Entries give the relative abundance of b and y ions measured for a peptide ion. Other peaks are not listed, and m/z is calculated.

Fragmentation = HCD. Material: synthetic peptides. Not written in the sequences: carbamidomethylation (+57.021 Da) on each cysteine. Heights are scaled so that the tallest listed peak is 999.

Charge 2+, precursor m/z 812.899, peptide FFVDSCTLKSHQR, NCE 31
175.119	539	y1
295.144	999	b2
303.178	191	y2
440.236	273	y3
509.239	245	b4
527.268	626	y4
558.783	717	y9^2
616.296	410	y10^2
655.363	578	y5
665.830	759	y11^2
739.364	424	y12^2
768.448	208	y6
869.495	346	y7
1029.526	369	y8
1116.558	500	y9
1231.585	974	y10
1330.653	519	y11
1450.678	103	b12

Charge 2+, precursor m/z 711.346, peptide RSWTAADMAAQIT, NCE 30
120.066	128	y1
233.150	349	y2
337.174	27	b6^2
361.208	41	y3
394.688	130	b7^2
430.220	48	b3
460.208	459	b8^2
495.727	967	b9^2
531.245	296	b10^2
595.275	22	b11^2
602.305	87	b5
634.323	11	y6
651.817	96	b12^2
673.342	127	b6
788.369	761	b7
891.424	12	y9
919.409	516	b8
990.446	590	b9
1061.483	503	b10
1189.542	999	b11

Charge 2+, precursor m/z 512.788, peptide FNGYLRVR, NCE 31
175.119	999	y1
262.119	415	b2
274.187	147	y2
319.140	147	b3
353.722	47	y5^2
382.232	203	y6^2
439.254	370	y7^2
543.373	62	y4
751.389	302	b6
763.457	344	y6
850.457	256	b7
877.500	65	y7

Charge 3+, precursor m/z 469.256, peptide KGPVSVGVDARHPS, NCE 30
106.050	153	y1
186.124	79	b2
203.103	999	y2
284.154	461	y5^2
313.187	37	b7^2
340.162	39	y3
341.667	47	y6^2
382.245	51	b4
391.201	44	y7^2
419.712	96	y8^2
496.263	38	y4
512.762	125	y10^2
533.804	175	b11^2
562.296	37	y11^2
567.300	138	y5
602.333	471	b12^2
610.823	165	y12^2
625.367	156	b7
639.333	352	y13^2
682.327	296	y6
781.395	76	y7
838.417	273	y8
937.485	85	y9
1024.517	78	y10

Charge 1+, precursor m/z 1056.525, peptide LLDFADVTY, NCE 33
182.081	36	y1
227.175	255	b2
283.129	173	y2
342.202	999	b3
489.271	121	b4
560.308	189	b5
675.335	453	b6
774.403	63	b7
875.451	37	b8

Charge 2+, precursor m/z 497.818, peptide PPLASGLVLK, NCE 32
147.113	419	y1
195.113	59	b2
260.197	236	y2
308.197	78	b3
359.265	29	y3
379.234	83	b4
449.292	999	y9^2
466.266	40	b5
523.287	45	b6
529.371	27	y5
616.403	83	y6
636.372	247	b7
687.440	303	y7
735.440	341	b8
800.524	186	y8
848.524	103	b9
897.577	361	y9

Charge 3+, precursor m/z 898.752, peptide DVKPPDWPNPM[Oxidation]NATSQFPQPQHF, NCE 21
215.103	21	b2
303.145	102	y2
343.198	127	b3
377.188	161	y6^2
450.722	108	y7^2
468.235	75	b8^2
525.256	37	b9^2
528.257	554	y4
558.267	34	y9^2
608.791	44	y10^2
644.309	32	y11^2
647.300	40	b11^2
652.330	90	b6
656.315	37	y5
704.322	24	b12^2
739.840	270	b13^2
753.368	999	y6
790.364	202	b14^2
823.375	997	y14^2
833.880	40	b15^2
838.409	279	b7
900.436	337	y7
928.923	399	y16^2
935.462	146	b8
971.444	470	b17^2
1019.970	45	b18^2
1021.963	109	y17^2
1028.495	93	y8
1049.505	377	b9
1083.999	158	b19^2
1115.527	227	y9
1176.529	612	y20^2
1216.575	196	y10
1240.576	45	y21^2
1287.612	32	y11